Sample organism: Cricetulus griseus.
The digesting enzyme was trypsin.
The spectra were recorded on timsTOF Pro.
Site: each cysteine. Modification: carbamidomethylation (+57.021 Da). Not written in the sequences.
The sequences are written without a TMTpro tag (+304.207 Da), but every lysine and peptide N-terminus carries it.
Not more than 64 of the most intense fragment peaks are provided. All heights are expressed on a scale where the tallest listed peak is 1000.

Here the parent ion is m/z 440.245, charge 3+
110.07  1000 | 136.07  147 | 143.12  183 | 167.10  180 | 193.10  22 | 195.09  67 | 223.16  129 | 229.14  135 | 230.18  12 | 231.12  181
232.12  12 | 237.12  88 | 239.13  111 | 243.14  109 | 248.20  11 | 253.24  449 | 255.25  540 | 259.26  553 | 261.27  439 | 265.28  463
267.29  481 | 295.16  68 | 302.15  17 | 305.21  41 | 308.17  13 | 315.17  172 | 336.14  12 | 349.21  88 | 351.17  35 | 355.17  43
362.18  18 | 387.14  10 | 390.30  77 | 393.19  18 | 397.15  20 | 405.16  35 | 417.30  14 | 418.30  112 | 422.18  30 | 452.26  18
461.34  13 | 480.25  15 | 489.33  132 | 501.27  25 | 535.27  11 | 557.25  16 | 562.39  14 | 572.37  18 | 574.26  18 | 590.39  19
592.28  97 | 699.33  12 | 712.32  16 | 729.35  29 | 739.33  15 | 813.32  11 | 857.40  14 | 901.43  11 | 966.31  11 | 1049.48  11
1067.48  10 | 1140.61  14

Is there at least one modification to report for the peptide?
No, there is none to report.

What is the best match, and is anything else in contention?
#1 IATHGLCSR (0.99)

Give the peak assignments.
422.18: y3, 535.27: y4, 592.28: y5, 729.35: y6, 901.43: y8, 418.30: b1, 489.33: b2, 590.39: b3, 405.16: y3-NH3, 712.32: y6-NH3, 572.37: b3-H2O, 390.30: a1, 461.34: a2, 562.39: a3, 308.17: internal HGL, 110.07: immonium H, 305.21: intact tag